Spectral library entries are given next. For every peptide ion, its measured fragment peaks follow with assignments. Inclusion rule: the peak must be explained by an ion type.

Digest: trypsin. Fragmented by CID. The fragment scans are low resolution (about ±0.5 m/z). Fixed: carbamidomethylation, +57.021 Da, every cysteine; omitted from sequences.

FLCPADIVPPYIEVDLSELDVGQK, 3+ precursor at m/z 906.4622
332.23 : 110 y3;
431.22 : 221 y4;
546.21 : 158 y5;
659.29 : 284 y6;
788.40 : 205 y7;
853.07 : 99 y15++;
856.34 : 93 b15-H2O++;
875.41 : 378 y8;
916.38 : 1000 b8;
917.33 : 492 b8 isotope;
951.22 : 207 y17++;
988.58 : 174 y9;
1030.47 : 86 b18++;
1086.63 : 205 b19++;
1103.45 : 232 y10;
1149.28 : 128 y21++;
1193.87 : 407 b21++;
1202.58 : 142 y11;
1203.54 : 92 y11 isotope;
1222.35 : 107 b22++;
1229.16 : 102 y22++;
1286.25 : 90 b23++
Estimated confidence: almost certain

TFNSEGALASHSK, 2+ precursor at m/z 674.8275
221.11 : 149 a2;
450.42 : 122 y9++;
458.22 : 362 y4;
529.18 : 340 y5;
530.07 : 103 y5 isotope;
550.83 : 524 y11++;
561.25 : 196 b5-H2O;
624.36 : 172 y6-H2O or y12++;
642.33 : 290 y6;
643.39 : 154 y6 isotope;
665.52 : 1000 precursor-H2O++;
713.43 : 124 y7;
770.41 : 800 y8;
771.40 : 305 y8 isotope;
874.35 : 112 b9-NH3;
899.48 : 277 y9;
986.52 : 336 y10;
1100.48 : 350 y11;
1101.51 : 139 y11 isotope
Estimated confidence: almost certain